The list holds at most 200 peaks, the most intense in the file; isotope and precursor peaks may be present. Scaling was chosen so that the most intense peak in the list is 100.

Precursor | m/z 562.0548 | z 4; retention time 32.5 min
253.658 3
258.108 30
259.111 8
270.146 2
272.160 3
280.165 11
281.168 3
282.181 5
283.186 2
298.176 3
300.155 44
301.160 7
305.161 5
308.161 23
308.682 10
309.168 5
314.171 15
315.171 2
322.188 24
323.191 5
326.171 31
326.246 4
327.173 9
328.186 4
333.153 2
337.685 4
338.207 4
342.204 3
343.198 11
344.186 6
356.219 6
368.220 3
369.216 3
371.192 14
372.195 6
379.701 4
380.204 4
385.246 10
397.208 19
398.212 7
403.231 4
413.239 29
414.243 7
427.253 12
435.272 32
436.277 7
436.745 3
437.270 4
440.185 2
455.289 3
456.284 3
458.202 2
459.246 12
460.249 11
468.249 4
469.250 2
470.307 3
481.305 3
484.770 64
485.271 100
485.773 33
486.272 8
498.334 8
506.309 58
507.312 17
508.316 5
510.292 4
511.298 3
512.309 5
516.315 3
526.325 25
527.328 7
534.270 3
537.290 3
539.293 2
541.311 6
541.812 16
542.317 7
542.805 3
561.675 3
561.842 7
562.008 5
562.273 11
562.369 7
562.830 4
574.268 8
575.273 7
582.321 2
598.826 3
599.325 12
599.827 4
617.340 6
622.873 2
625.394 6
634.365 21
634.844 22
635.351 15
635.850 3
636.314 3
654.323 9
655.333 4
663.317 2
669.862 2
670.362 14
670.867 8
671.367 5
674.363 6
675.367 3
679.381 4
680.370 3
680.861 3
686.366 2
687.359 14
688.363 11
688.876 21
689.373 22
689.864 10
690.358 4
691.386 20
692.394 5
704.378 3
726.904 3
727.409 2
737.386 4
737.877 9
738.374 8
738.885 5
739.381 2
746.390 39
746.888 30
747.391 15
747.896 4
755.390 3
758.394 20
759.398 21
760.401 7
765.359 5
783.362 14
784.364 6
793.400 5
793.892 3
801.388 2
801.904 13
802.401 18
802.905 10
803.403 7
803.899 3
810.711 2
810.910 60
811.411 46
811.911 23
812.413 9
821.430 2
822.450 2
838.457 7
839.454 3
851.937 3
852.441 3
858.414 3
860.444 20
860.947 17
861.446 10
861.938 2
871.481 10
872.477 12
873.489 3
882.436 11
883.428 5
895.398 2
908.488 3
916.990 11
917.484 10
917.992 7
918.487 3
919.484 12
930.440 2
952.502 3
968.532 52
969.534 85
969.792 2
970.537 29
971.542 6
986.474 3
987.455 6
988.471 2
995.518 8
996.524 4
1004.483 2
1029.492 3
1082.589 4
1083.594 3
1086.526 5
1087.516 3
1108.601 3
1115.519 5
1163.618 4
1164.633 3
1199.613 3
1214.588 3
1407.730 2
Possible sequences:
1. VAEILVEN(deam)GRPVEFGQALFR, probability 0.90
Modifications: deamidation on N8 | Elemental formula: C102H161N27O30 | Monoisotopic mass: 2244.1903 Da | Error: -0.1 ppm | Intensity explained: 46%
Peaks accounted for: 253.658: y4++, 272.160: a3, 300.155: b3, 301.160: b3 isotope, 305.161: y2-NH3, 308.161: internal PVE-H2O, 314.171: internal AEI, 315.171: internal AEI isotope, 322.188: y2, 323.191: y2 isotope, 326.171: internal PVE, 326.246: internal ILV, 327.173: internal PVE isotope, 337.685: y6-NH3++, 338.207: internal EIL-H2O, 342.204: internal LVE, 356.219: internal EIL, 385.246: a4, 413.239: b4, 414.243: b4 isotope, 427.253: internal AEIL, 435.272: y3, 436.277: y3 isotope, 455.289: internal EILV, 458.202: internal EN(deam)GR, 506.309: y4, 507.312: y4 isotope, 508.316: y4 2nd isotope, 526.325: b5, 527.328: b5 isotope, 537.290: y19++++, 617.340: y5-NH3, 625.394: b6, 634.365: y5, 674.363: y6-NH3, 675.367: y6-NH3 isotope, 688.876: y12++, 689.373: y12++ isotope, 691.386: y6, 692.394: y6 isotope, 704.378: b13++, 737.386: y13-H2O++, 737.877: y13-NH3++, 738.374: y13-NH3++ isotope, 746.390: y13++, 746.888: y13++ isotope, 747.391: y13++ 2nd isotope, 747.896: y13++ 3rd isotope, 801.904: y14-H2O++, 802.401: y14-NH3++, 802.905: y14-NH3++ isotope, 803.403: y14-NH3++ 2nd isotope, 803.899: y14-NH3++ 3rd isotope, 810.910: y14++, 811.411: y14++ isotope, 811.911: y14++ 2nd isotope, 812.413: y14++ 3rd isotope, 821.430: y7-NH3, 838.457: y7, 839.454: y7 isotope, 851.937: y15-NH3++, 852.441: y15-NH3++ isotope, 860.444: y15++, 860.947: y15++ isotope, 861.446: y15++ 2nd isotope, 916.990: y16++, 917.484: y16++ isotope, 917.992: y16++ 2nd isotope, 918.487: y16++ 3rd isotope, 1082.589: b10, 1083.594: b10 isotope, 1163.618: y10

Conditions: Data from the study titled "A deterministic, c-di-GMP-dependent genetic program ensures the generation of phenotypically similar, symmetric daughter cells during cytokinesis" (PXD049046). The sample was obtained from Myxococcus xanthus. Recorded for this sample: material: cells; treatment: biotin 100 µM and cephalexin 35 µg/ml; time: 4 h; medium: 1% CTT liquid medium; extract: streptavidin enrichment of biotinylated proteins, on-bead tryptic digest. Protein digestion was performed with trypsin. Instrument and fragmentation method: Orbitrap Exploris 480, HCD.